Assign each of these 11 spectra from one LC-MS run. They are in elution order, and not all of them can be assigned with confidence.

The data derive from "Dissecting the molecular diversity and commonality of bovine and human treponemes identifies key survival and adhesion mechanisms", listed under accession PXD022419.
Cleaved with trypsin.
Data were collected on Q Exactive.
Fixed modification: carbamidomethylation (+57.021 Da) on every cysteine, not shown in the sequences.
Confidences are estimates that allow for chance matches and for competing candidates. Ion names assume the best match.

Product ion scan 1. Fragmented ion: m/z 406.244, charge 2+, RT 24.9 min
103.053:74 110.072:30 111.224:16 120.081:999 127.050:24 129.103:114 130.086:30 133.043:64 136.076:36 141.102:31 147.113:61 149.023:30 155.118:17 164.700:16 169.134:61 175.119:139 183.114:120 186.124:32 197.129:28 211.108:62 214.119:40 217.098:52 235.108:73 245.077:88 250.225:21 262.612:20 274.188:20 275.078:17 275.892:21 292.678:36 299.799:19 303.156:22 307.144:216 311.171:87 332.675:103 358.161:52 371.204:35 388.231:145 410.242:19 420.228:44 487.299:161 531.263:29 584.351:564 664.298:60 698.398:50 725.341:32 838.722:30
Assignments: y1 = 175.119 | b2-NH3 = 211.108 | y2 = 274.188 | y5++ = 292.678 | internal NPV = 311.171 | y3-NH3 = 371.204 | y3 = 388.231 | internal PVNV = 410.242 | y4 = 487.299 | y5 = 584.351 | y6 = 698.398
Likeliest peptide: INPVNVR (confidence 98%)
Calculated mass: 810.4712 Da
Backbone bonds with an ion: 6 of 6
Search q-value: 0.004
Measured neutral mass: 810.473 Da

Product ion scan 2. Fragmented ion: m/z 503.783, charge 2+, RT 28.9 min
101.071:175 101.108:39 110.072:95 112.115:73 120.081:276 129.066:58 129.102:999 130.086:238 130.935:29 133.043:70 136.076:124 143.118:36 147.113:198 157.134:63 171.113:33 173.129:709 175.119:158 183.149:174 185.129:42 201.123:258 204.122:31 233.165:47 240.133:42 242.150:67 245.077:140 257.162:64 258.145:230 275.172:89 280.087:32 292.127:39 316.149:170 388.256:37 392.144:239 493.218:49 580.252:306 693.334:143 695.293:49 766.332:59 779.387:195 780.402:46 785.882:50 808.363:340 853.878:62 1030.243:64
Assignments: immonium Q = 101.071 | a1 = 101.108 | immonium F = 120.081 | y1-H2O = 129.102 | y1-NH3 = 130.086 | y1 = 147.113 | y2-H2O = 257.162 | y2-NH3 = 258.145 | y2 = 275.172 | y3 = 388.256 | internal DEF = 392.144 | y6 = 779.387
Likeliest peptide: KVDEFLQK (confidence 80%) or another sequence or form (confidence 20%)
Measured neutral mass: 1005.551 Da
Further peaks fit a co-eluting peptide: SLDLSGCTR, charge 2, m/z 504.74; its peaks: y1 = 175.119 | b2 = 201.123 | b3 = 316.149 | y4 = 493.218 | y5 = 580.252 | y6 = 693.334 | y7 = 808.363

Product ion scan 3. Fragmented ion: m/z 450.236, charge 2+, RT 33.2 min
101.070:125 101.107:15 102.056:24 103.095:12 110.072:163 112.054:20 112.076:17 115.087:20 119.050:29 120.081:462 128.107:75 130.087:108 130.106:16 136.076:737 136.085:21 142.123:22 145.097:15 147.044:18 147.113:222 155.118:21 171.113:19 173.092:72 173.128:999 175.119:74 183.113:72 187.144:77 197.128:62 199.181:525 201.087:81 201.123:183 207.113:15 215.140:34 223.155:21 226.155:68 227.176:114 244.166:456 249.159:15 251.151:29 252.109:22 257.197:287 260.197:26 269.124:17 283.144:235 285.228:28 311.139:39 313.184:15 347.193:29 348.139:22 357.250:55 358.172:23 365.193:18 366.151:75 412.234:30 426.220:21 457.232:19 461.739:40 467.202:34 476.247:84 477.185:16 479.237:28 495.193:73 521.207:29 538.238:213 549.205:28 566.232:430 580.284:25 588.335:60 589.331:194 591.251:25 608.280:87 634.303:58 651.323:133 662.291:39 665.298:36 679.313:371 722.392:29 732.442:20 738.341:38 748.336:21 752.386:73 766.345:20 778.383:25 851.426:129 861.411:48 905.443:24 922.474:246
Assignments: immonium E = 102.056 | immonium F = 120.081 | immonium Y = 136.076 | y1 = 175.119 | a2 = 283.144 | b2 = 311.139 | y3-NH3 = 358.172 | y4 = 476.247 | y5 = 589.331 | y6 = 752.386
Likeliest peptide: FYITAER (confidence 45%) or another sequence or form (confidence 55%)
Measured neutral mass: 898.457 Da

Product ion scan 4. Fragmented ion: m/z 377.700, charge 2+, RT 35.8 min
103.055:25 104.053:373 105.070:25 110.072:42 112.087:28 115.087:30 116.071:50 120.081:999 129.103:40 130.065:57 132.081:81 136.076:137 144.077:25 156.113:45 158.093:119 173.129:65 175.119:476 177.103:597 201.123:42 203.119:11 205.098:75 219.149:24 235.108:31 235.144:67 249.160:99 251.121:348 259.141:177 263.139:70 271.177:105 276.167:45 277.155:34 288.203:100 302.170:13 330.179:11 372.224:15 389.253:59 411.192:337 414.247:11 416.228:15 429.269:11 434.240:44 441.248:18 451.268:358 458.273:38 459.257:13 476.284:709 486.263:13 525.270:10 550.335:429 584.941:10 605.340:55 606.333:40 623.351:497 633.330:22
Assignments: none made
Likeliest peptide: unidentified
Measured neutral mass: 753.385 Da

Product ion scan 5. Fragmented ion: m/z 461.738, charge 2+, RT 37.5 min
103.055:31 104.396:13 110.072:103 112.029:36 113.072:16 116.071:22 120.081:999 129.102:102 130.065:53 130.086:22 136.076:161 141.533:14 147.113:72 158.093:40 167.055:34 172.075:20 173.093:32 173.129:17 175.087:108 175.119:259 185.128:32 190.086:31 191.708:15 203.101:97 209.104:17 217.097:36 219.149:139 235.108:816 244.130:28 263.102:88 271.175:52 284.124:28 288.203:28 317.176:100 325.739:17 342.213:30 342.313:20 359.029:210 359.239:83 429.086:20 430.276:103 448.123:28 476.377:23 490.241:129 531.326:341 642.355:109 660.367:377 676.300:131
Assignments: immonium F = 120.081 | y1-NH3 = 158.093 | internal TA = 173.093 | y1 = 175.119 | internal AL = 185.128 | a2 = 235.108 | internal TAA = 244.130 | b2 = 263.102 | y2-NH3 = 271.175 | y2 = 288.203 | y3-NH3 = 342.213 | y3 = 359.239 | y4 = 430.276 | y5 = 531.326 | y6-H2O = 642.355 | y6 = 660.367
Likeliest peptide: DFETAALR (confidence 95%)
Calculated mass: 921.4556 Da
Backbone bonds with an ion: 6 of 7
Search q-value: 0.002
Measured neutral mass: 921.461 Da

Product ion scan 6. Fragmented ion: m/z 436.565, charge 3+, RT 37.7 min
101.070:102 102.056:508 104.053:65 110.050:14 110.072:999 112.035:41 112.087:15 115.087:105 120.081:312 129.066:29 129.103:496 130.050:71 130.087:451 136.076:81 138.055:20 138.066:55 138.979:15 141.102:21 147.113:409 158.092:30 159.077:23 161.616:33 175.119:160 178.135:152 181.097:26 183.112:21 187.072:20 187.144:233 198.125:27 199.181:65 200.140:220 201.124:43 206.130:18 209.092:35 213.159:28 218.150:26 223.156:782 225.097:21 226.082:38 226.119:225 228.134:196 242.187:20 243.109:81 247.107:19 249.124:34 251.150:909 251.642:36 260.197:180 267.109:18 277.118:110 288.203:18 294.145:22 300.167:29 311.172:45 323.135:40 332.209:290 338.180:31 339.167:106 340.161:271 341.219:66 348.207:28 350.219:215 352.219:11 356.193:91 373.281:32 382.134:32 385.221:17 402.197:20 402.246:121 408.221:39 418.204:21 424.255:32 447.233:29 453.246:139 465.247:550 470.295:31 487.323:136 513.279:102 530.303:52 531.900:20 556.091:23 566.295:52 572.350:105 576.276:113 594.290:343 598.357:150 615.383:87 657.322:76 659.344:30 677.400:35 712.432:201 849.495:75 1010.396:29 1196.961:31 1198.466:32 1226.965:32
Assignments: none made
Likeliest peptide: no reliable match
Measured neutral mass: 1306.673 Da
Some peaks fit a peptide that may have been co-isolated: HLVDEPQNLIK, charge 3, m/z 435.91; its peaks: y1 = 147.113 | b2 = 251.150 | y2 = 260.197 | b3 = 350.219 | y3 = 373.281 | b4 = 465.247 | y4 = 487.323 | b5 = 594.290 | y5 = 615.383 | y6 = 712.432

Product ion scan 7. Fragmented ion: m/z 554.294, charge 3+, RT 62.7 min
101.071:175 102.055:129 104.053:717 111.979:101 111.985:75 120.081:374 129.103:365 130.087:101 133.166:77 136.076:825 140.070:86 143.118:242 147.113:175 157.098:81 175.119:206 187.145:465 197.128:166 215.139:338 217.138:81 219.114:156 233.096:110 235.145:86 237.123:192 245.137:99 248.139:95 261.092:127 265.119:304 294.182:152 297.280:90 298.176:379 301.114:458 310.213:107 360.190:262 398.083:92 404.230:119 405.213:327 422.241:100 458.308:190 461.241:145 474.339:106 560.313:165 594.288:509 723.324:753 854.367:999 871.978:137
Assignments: none made
Likeliest peptide: unknown
Measured neutral mass: 1659.860 Da

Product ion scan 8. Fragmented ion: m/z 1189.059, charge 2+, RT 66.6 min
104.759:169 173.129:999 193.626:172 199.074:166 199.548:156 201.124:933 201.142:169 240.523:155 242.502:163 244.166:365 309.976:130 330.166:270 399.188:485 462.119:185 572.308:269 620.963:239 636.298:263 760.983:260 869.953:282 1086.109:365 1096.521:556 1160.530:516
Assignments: none made
Likeliest peptide: not identified
Measured neutral mass: 2376.103 Da

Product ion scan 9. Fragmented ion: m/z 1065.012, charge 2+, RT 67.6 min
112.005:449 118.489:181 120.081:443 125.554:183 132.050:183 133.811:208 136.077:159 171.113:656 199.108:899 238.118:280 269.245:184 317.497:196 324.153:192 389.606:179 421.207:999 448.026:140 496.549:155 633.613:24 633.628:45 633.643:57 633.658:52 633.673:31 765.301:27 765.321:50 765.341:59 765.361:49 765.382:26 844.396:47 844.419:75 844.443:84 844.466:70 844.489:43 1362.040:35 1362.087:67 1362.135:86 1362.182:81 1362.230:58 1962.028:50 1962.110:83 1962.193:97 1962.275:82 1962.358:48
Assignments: immonium F = 120.081 | y3 = 324.153 | y4 = 421.207 | b8 = 844.443
Likeliest peptide: KLESDTGIETCFIDVPTGF (confidence 55%) or another sequence or form (confidence 45%)
Measured neutral mass: 2128.009 Da

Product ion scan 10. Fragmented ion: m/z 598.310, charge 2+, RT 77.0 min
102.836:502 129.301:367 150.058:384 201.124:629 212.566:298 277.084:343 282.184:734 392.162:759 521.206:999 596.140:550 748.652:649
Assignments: y1 = 150.058 | b2 = 201.124 | internal M[Oxidation]E = 277.084 | b3-H2O = 282.184 | internal PFM[Oxidation] = 392.162 | y4-H2O = 521.206
Likeliest peptide: LSVIPFM[Oxidation]EIM (confidence 45%) or another sequence or form (confidence 55%)
Measured neutral mass: 1194.605 Da

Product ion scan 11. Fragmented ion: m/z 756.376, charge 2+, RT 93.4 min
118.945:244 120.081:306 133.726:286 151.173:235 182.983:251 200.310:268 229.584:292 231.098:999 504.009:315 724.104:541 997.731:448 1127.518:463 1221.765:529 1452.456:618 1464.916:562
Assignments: none made
Likeliest peptide: unidentified
Measured neutral mass: 1510.737 Da